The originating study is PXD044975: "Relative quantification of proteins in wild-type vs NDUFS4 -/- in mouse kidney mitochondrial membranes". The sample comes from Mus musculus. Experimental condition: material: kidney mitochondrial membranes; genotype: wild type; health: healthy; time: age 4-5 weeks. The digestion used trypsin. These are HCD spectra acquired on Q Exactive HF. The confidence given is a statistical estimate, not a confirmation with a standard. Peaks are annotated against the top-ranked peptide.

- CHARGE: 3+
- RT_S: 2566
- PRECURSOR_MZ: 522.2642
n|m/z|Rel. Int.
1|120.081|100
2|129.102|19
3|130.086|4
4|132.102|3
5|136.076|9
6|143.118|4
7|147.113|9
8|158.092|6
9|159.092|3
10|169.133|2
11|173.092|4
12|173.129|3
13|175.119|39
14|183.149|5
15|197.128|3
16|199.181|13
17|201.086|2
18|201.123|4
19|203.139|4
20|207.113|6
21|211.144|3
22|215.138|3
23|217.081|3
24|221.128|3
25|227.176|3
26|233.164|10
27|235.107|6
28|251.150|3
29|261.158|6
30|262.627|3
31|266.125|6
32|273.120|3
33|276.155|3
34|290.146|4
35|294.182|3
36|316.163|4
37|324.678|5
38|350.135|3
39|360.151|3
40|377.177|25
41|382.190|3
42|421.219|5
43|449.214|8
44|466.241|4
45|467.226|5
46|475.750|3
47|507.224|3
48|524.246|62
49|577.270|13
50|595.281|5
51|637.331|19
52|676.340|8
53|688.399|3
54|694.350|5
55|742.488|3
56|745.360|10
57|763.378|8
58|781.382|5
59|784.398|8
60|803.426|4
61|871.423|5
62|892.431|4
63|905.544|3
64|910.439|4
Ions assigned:
175.12: y(1) +R
290.15: y(2) +D
377.18: y(3) +S
524.25: y(4) +F
262.63: y(4)^2+
637.33: y(5) +L
784.40: y(6) +F
871.42: y(7) +S
217.08: b(2) +ES
467.23: b(4) +LH
595.28: b(5) +Q
694.35: b(6) +V
781.38: b(7) +S
158.09: y(1)-NH3
273.12: y(2)-NH3
360.15: y(3)-NH3
507.22: y(4)-NH3
449.21: b(4)-H2O
577.27: b(5)-H2O
676.34: b(6)-H2O
763.38: b(7)-H2O
382.19: b(7)-H2O^2+
910.44: b(8)-H2O
173.13: SL-CO internal
201.12: SL internal
207.11: SF-CO internal
233.16: FL-CO internal
235.11: SF internal
251.15: LH internal
261.16: FL internal
266.13: HQ internal
350.14: FSD internal
466.24: SLHQ internal
120.08: imm(F)
Peptide call: ESLHQVSFLFSDR (99%)
Modifications: none
Precursor error: +1.7 ppm
Matched intensity: 73%
Observed mass: 1563.771 Da
Termini: one end was not made by the enzyme
Order taken from the database: E1-S2, L3-H4